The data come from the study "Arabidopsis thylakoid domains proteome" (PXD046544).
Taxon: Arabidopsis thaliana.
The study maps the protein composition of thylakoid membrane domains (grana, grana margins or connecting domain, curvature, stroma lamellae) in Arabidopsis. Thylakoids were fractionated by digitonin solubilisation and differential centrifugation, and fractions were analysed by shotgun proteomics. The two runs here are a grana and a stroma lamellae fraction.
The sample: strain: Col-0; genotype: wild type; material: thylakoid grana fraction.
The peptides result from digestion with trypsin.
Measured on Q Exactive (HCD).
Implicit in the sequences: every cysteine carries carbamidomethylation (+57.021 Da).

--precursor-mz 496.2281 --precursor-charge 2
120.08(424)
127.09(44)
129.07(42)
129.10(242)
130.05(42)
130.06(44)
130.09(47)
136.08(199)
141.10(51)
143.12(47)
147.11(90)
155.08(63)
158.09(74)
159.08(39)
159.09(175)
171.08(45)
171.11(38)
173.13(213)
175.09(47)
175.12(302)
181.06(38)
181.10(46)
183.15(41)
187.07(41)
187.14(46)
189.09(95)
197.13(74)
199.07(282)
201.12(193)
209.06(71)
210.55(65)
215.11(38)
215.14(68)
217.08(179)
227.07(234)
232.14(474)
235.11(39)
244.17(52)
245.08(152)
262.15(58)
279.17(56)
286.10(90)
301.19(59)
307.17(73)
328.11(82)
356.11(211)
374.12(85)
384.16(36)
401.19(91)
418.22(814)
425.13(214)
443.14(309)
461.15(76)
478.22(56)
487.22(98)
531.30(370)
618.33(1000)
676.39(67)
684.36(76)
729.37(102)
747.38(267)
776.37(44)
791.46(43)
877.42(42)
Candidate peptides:
#1 [Formyl]-ESESLWGR (prob. 60%)
#2 ES[Formyl]ESLWGR (prob. 25%)
The peaks do not settle the modification site.
Observed mass: 990.442 Da
Identified fragments (top candidate): 618.33 -> y5, 418.22 -> y3, 232.14 -> y2, 531.30 -> y4, 443.14 -> b4-H2O, 175.12 -> y1, 747.38 -> y6, 227.07 -> b2-H2O, 173.13 -> int. SL-CO, 356.11 -> b3-H2O, 201.12 -> int. SL, 217.08 -> a2, 159.09 -> imm W, 245.08 -> b2, 729.37 -> y6-H2O, 487.22 -> parent-H2O^2, 401.19 -> y3-NH3, 374.12 -> b3, 461.15 -> b4, 158.09 -> y1-NH3, 130.05 -> a1, 215.11 -> y2-NH3